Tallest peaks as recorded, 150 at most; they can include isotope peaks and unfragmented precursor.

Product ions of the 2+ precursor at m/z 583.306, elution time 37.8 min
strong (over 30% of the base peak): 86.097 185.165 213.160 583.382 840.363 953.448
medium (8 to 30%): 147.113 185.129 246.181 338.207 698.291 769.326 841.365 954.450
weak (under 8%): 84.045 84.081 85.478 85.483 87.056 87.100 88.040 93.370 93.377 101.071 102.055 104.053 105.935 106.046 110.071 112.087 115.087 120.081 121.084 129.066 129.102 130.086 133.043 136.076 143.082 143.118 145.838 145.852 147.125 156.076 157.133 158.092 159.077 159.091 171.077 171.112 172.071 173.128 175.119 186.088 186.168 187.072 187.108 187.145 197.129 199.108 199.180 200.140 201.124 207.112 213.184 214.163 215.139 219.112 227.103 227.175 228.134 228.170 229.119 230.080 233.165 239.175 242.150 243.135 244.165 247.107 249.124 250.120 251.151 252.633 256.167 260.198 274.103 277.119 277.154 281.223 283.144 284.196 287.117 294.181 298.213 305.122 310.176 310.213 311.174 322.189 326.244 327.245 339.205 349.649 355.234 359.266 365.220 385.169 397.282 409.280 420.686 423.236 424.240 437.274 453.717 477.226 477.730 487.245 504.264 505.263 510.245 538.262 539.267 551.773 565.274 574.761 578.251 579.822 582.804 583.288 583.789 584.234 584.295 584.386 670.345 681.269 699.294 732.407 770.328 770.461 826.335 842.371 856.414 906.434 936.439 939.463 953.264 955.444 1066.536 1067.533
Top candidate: VLIAAC[Carbamidomethyl]DTFR
Confidence: 99%
Modified residues: carbamidomethylation on C6; Formula: C51H84N14O15S; Monoisotopic mass: 1164.5961 Da; Bond coverage: 9 of 9; Observed mass: 1164.597 Da; Residues whose order the peaks leave open: none
Assigned peaks: 213.160 [b2], 185.165 [a2], 86.097 [imm. L/I], 840.363 [y7], 953.448 [y8], 769.326 [y6], 841.365 [y7 M+1], 954.450 [y8 M+1], 698.291 [y5], 185.129 [internal IA], 326.244 [b3], 770.328 [y6 M+1], 199.180 [internal LI-CO], 157.133 [internal IA-CO], 423.236 [y3], 120.081 [imm. F], 175.119 [y1], 214.163 [b2 M+1], 227.175 [internal LI], 538.262 [y4], 186.168 [a2 M+1], 699.294 [y5 M+1], 1066.536 [y9], 477.226 [y8++], 397.282 [b4], 385.169 [y6++], 298.213 [internal LIA], 256.167 [internal IAA], 87.100 [imm. L/I M+1], 327.245 [b3 M+1], 143.082 [internal AA], 424.240 [y3 M+1], 349.649 [y5++], 158.092 [y1-NH3], 115.087 [internal AA-CO], 133.043 [imm. C(cam)], 322.189 [y2], 420.686 [y7++], 477.730 [y8++ M+1], 681.269 [y5-NH3], 842.371 [y7 M+2], 1067.533 [y9 M+1], 539.267 [y4 M+1], 88.040 [imm. D], 121.084 [imm. F M+1], 249.124 [internal TF], 112.087 [imm. R-NH3]

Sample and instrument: This sample is of Psylliodes chrysocephalus origin. Digestion was done with trypsin. Spectra were recorded on Q Exactive using HCD fragmentation.